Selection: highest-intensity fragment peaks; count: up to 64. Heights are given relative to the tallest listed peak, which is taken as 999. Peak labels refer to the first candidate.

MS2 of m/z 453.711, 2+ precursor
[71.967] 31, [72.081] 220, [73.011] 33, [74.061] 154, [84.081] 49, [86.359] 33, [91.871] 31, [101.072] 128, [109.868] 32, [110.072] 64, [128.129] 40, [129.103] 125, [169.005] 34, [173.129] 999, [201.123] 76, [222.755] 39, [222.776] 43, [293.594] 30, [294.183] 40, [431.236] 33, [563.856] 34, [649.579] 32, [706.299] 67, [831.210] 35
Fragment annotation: 294.183 = y2 +FK; 431.236 = y3 +H; 706.299 = y5 +C[+57.0215]D; 201.123 = b2 +TV; 129.103 = y1-H2O; 74.061 = a1; 173.129 = a2; 72.081 = immonium V; 84.081 = immonium K-NH3; 110.072 = immonium H
Call: TVC[+57.0215]DHFK
Posterior probability: 75%
Measured neutral mass: 905.407 Da

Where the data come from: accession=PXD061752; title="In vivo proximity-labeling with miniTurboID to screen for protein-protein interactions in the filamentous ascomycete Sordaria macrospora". Sample organism: Sordaria macrospora. Recorded for this sample: material: mycelium, biotin affinity-enriched proteins; medium: Biomalt maize medium. Digestion enzyme: trypsin. Measurements were performed with Q Exactive HF as the instrument. Fragment peaks have been charge-reduced to 1+ wherever their charge could be determined.